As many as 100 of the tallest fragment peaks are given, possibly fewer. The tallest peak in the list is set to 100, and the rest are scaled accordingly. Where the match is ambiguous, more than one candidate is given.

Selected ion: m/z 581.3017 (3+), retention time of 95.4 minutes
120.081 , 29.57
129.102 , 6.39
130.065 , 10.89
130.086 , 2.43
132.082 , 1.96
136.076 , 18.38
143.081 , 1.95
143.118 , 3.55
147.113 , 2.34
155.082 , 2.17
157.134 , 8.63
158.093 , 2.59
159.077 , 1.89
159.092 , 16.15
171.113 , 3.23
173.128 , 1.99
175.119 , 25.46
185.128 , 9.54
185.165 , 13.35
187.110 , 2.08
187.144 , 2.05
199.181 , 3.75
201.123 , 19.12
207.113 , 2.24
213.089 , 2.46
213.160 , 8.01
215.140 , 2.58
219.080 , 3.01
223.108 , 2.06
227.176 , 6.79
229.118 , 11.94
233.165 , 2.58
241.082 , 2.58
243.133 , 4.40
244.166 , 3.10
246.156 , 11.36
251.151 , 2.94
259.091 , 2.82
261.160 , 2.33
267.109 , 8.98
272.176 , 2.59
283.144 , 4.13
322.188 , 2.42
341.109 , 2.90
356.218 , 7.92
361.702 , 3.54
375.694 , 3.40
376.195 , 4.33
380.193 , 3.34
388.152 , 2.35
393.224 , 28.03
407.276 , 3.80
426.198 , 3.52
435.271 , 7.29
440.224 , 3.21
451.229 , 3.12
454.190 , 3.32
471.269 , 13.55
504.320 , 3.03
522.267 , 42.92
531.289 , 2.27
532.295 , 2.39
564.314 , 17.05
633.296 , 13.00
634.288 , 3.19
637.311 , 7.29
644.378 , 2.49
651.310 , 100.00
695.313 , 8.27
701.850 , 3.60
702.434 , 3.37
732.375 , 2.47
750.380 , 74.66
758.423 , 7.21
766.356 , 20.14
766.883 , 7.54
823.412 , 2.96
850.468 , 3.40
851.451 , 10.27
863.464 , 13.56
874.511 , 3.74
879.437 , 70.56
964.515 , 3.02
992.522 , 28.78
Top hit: IALHEWEIVEEFAR, probability 0.99
Calculated mass: 1740.8835 Da
Error: -0.1 ppm
Matched intensity: 63%
Bonds covered: 10 of 13
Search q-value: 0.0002
Protein match: Aminoacyl-tRNA hydrolase (EHO51_06930, A0A3G8M443)
Order not shown by the fragments: I1-A2, L3-H4, W6-E7
Ions assigned: 120.081 is immonium F; 157.134 is a2; 158.093 is y1-NH3; 159.092 is immonium W; 175.119 is y1; 185.128 is b2; 185.165 is internal-IV-CO; 201.123 is internal-VE-CO; 213.160 is internal-IV; 215.140 is internal-EI-CO; 229.118 is internal-VE; 241.082 is internal-EE-H2O; 243.133 is internal-EI; 246.156 is y2; 251.151 is internal-LH; 259.091 is internal-EE; 267.109 is internal-HE; 322.188 is internal-ALH; 376.195 is y3-NH3; 380.193 is internal-LHE; 393.224 is y3; 407.276 is a4; 435.271 is b4; 440.224 is b7++; 451.229 is internal-ALHE; 522.267 is y4; 564.314 is b5; 633.296 is y5-H2O; 634.288 is y5-NH3; 651.310 is y5; 863.464 is y7; 879.437 is b7; 992.522 is b8

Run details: The sample material stems from Methylocystis hydrogenophila. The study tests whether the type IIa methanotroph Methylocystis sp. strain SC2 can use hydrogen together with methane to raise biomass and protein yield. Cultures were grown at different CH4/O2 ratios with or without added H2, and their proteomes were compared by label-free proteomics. Recorded for this sample: strain: SC2; material: cells. Proteins were subjected to digestion with trypsin. The mass spectrometer used for acquisition was Q Exactive.